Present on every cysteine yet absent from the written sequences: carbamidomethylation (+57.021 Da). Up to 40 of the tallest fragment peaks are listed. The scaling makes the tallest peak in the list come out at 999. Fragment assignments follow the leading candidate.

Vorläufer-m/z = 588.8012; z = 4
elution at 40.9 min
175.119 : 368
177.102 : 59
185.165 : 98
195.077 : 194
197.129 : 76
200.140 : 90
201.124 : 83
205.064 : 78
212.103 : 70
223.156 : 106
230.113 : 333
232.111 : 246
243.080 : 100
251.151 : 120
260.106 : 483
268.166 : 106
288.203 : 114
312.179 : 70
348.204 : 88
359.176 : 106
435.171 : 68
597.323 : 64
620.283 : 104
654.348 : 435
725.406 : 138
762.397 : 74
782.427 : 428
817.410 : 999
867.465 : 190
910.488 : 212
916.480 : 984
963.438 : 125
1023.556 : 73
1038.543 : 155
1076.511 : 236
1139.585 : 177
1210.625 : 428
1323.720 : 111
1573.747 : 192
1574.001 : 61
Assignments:
- y1, 175.119
- y6, 725.406
- y7, 782.427
- y8, 910.488
- y9, 1038.543
- y10, 1139.585
- y11, 1210.625
- y12, 1323.720
- b2, 230.113
- b2-H2O, 212.103
- int(PLH), 348.204
Suggested sequence: TQM(+15.99)GFTPLHLATQQGHSQVVR
Reliability: 0.90
Alternative assignments: none found
Formula: C101H162N32O31S | Calculated monoisotopic mass: 2351.1804 Da | Matched intensity: 30% | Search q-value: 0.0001 | Neutral mass: 2351.176 Da | Stretches of unproven order: T1-Q2, M3-H9, H16-V20

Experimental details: This sample is of Schistosoma mansoni origin. The sample: material: esophageal fragment; time: adult, 45 days after mouse infection. Cleavage enzyme: trypsin.